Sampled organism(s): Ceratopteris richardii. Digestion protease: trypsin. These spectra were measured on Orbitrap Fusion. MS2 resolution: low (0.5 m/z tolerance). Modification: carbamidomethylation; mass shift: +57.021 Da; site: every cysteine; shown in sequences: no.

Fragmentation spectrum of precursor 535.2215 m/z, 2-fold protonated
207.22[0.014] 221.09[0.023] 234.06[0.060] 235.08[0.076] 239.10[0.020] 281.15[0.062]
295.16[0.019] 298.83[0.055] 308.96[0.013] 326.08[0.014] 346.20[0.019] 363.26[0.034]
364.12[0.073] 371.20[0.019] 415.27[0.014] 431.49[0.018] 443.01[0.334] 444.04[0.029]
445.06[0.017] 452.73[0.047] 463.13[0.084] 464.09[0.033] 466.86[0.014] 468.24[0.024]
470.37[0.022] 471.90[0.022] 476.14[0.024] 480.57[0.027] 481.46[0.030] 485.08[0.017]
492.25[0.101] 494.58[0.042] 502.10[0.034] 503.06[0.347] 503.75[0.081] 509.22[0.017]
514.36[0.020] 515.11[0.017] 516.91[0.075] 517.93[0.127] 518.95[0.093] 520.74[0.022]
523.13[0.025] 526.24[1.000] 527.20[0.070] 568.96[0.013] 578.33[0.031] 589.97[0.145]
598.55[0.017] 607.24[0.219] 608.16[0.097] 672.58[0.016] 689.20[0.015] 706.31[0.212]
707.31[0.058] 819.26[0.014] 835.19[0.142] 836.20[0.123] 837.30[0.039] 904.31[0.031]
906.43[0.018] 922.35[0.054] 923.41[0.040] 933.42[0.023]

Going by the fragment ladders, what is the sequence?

The precursor at m/z 535.2215 with charge 2+ has a neutral mass of 1068.428 Da.

Starting from water plus a proton (19.018), the y series reads from the C-terminus:
y2 234.06: +215.04 = possibly K/Q + S, or N + T (order not shown)
y3 363.26: +129.20 = E
y4 492.25: +128.99 = E
y5 607.24: +114.99 = D
y6 706.31: +99.07 = V
y7 835.19: +128.88 = E
y8 922.35: +87.16 = S
From the final y ion to the full peptide (MH+): 147.09 = maybe F, or M(+15.99)

The b-ion series, read from the N-terminus, with a start of 1.007 (one proton):
b2 235.08: +234.07 = possibly A + Y, or F + S, or H + P, or M(+15.99) + S (order not shown)
b3 364.12: +129.04 = E
b4 463.13: +99.01 = V
b5 578.33: +115.20 = D

Combined: <147.09>SEVDEE<215.04>. These steps give only the mass of each gap.

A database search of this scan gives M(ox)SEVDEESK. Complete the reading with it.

147.09 Da is M(ox), whose residues add up to 147.035.
215.04 Da is SK, whose residues add up to 215.127.
Its calculated mass is 1068.428 Da, and the precursor gives 1068.428.

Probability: 99%
Identified fragments:
ion	m/z
y(2)	234.06
y(3)	363.26
y(4)	492.25
y(5)	607.24
y(6)	706.31
y(7)	835.19
y(8)	922.35
b(2)	235.08
b(3)	364.12
b(4)	463.13
b(5)	578.33
y(8)-H2O	904.31
parent-H2O^2	526.24
b(4) M+1	464.09
y(5) M+1	608.16